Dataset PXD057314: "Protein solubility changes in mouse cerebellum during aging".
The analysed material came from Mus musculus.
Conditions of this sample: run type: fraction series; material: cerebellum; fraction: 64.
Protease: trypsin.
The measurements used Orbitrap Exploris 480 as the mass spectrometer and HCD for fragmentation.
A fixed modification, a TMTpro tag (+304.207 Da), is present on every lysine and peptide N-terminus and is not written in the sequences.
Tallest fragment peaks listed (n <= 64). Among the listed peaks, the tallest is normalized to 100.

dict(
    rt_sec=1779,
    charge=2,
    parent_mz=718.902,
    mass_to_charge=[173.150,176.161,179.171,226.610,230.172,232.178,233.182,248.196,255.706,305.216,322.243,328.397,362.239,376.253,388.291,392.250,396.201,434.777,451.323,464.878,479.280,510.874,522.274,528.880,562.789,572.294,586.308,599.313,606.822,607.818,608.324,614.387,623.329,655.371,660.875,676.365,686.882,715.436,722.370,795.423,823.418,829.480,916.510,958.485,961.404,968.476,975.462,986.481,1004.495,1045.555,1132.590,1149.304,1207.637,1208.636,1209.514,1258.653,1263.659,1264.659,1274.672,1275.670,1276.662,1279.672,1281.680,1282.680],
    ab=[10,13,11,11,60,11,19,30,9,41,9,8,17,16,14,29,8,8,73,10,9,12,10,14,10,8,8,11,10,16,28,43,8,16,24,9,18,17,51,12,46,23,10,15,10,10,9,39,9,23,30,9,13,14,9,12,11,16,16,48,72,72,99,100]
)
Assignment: SSENTYK (99%)
Mods: only the fixed ones; Chemical formula: C50[13C]14H103N11[15N]4O21; Bonds covered: 6 of 6; Species: Mus musculus; Observed mass: 1435.789 Da
Annotated peaks: 451.323 -> y1, 614.387 -> y2, 715.436 -> y3, 829.480 -> y4, 1045.555 -> y6, 392.250 -> b1, 479.280 -> b2, 608.324 -> b3, 722.370 -> b4, 823.418 -> b5, 986.481 -> b6, 968.476 -> b6-H2O, 795.423 -> a5, 958.485 -> a6, 305.216 -> intact tag